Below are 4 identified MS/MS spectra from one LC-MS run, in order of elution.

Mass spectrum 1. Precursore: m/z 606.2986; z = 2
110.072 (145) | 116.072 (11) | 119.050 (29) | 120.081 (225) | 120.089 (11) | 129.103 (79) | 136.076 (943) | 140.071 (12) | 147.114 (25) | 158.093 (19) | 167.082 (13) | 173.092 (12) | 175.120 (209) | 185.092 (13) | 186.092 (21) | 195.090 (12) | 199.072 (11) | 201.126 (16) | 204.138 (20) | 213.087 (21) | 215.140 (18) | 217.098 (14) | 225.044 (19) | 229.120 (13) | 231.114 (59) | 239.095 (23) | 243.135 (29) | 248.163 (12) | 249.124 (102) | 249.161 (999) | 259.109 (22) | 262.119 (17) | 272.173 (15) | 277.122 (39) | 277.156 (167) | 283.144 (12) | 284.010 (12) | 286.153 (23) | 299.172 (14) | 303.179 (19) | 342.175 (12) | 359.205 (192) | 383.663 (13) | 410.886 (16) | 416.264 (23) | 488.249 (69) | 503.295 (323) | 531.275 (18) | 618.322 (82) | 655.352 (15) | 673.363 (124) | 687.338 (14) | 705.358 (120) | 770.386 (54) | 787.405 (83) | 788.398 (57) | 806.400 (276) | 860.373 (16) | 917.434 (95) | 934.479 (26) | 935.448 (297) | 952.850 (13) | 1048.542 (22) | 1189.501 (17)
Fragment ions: a2 at 249.161 | imm Y at 136.076 | y4 at 503.295 | y8 at 935.448 | y7 at 806.400 | y1 at 175.120 | b2 at 277.156 | y6 at 705.358 | y8-H2O at 917.434 | y5 at 618.322 | y7-H2O at 788.398 | internal LE at 243.135 | y3 at 416.264 | y2-NH3 at 286.153 | y9 at 1048.542 | y1-NH3 at 158.093 | y2 at 303.179 | internal LE-CO at 215.140 | internal SL at 201.126 | y6-H2O at 687.338
Peptide: YLETSDSLQR
Confidence in the match: 99%
Next best: -
Precursor mass error: -0.3 ppm; Protein's organism: Homo sapiens; Measured neutral mass: 1210.583 Da

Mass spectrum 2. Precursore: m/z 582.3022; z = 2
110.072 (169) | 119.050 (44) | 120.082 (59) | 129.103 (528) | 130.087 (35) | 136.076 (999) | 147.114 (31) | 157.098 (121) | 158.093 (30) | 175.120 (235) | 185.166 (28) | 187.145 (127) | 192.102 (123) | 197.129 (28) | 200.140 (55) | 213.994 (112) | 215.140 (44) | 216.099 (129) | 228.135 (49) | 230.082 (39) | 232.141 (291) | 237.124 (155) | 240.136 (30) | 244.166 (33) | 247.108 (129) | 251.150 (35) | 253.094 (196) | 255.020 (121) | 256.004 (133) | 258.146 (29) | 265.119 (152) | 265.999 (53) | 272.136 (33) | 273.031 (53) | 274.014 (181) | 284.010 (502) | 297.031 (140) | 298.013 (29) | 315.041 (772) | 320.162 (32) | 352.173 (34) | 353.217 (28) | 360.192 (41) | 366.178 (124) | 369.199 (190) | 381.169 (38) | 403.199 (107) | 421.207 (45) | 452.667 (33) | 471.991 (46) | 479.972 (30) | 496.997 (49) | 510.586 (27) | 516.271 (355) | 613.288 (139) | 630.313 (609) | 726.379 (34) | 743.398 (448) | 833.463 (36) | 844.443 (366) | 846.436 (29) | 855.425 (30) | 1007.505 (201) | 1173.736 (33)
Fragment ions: imm Y at 136.076 | y5 at 630.313 | a2 at 129.103 | y6 at 743.398 | y7 at 844.443 | y4 at 516.271 | y2 at 232.141 | y1 at 175.120 | y8 at 1007.505 | y3 at 369.199 | imm H at 110.072 | internal YT-CO at 237.124 | internal YT at 265.119 | y5-NH3 at 613.288 | internal YT-H2O at 247.108 | internal TL-CO at 187.145 | b2 at 157.098 | b4-H2O at 403.199 | imm F at 120.082 | internal LN-CO at 200.140 | internal LN at 228.135 | b4 at 421.207 | internal TL at 215.140 | y3-NH3 at 352.173 | y6-NH3 at 726.379 | b3 at 320.162 | y1-NH3 at 158.093 | internal TL-H2O at 197.129
Peptide: GVYTLNFHGR
Confidence in the match: 99%
Next best: -
Precursor mass error: +1.3 ppm; Protein's organism: Homo sapiens; Measured neutral mass: 1162.590 Da

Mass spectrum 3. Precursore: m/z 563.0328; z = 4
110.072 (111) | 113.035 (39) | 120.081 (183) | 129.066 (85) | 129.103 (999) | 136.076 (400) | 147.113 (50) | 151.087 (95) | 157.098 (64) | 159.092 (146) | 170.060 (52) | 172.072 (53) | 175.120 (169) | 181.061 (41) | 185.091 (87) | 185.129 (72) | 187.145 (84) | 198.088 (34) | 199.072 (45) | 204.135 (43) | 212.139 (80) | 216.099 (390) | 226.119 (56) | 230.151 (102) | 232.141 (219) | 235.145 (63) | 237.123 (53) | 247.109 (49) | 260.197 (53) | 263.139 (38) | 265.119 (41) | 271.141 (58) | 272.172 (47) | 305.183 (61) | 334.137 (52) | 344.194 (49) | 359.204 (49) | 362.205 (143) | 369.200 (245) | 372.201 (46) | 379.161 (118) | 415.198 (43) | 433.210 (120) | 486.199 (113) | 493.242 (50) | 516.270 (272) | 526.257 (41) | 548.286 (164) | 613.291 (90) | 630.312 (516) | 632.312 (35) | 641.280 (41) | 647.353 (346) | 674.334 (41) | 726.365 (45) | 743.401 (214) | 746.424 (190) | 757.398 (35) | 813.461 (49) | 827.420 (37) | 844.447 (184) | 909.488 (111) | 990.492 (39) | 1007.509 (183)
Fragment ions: internal GV-CO at 129.103 | y5 at 630.312 | imm Y at 136.076 | y4 at 516.270 | y3 at 369.200 | y2 at 232.141 | y6 at 743.401 | y7 at 844.447 | imm F at 120.081 | y8 at 1007.509 | y1 at 175.120 | imm W at 159.092 | internal PSWD at 486.199 | imm H at 110.072 | b2 at 230.151 | y5-NH3 at 613.291 | internal PS at 185.091 | b2-H2O at 212.139 | internal GV at 157.098 | internal VY-CO at 235.145 | internal NGV at 271.141 | internal NG at 172.072 | internal YT-CO at 237.123 | internal YT-H2O at 247.109 | y6++ at 372.201 | y6-NH3 at 726.365 | internal YT at 265.119 | y8-NH3 at 990.492 | internal VY at 263.139 | y7-NH3 at 827.420
Peptide: KTPSWDKENGVYTLNFHGR
Confidence in the match: 99%
Next best: -
Precursor mass error: -0.2 ppm; Protein's organism: Homo sapiens; Measured neutral mass: 2248.102 Da

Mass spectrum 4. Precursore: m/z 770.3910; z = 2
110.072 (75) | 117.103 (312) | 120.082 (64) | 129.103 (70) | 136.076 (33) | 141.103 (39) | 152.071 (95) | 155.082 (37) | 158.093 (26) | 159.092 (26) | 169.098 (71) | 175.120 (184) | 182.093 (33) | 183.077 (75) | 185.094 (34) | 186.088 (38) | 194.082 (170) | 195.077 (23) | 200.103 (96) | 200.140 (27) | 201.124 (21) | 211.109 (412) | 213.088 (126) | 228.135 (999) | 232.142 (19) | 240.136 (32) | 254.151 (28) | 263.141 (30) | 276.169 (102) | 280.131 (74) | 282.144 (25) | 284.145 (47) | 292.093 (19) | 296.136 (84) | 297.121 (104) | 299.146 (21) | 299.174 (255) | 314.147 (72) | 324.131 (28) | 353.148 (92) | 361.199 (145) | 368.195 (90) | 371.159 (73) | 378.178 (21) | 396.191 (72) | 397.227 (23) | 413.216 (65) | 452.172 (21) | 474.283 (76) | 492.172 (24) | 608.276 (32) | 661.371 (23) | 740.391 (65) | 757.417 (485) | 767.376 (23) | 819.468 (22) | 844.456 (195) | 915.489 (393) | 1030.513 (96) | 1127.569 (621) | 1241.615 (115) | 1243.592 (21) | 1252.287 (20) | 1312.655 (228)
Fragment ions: b2 at 228.135 | y9 at 1127.569 | y5 at 757.417 | b2-NH3 at 211.109 | y7 at 915.489 | b3 at 299.174 | y11 at 1312.655 | y6 at 844.456 | y1 at 175.120 | y2 at 361.199 | internal PD at 213.088 | y10 at 1241.615 | internal QA at 200.103 | y8 at 1030.513 | y3 at 474.283 | internal PDAS at 371.159 | b4-NH3 at 396.191 | internal QAN at 314.147 | b4 at 413.216 | y5-NH3 at 740.391 | internal AN at 186.088 | internal SP at 185.094 | b6-NH3 at 608.276 | a2 at 200.140 | y1-NH3 at 158.093 | imm W at 159.092 | b3-NH3 at 282.144 | internal PWL at 397.227
Peptide: VQANPDASPWLWR
Confidence in the match: 99%
Next best: -
Precursor mass error: +2.9 ppm; Protein's organism: Homo sapiens; Measured neutral mass: 1538.767 Da

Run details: In terms of species, the sample is from Homo sapiens. The fragments were produced by HCD.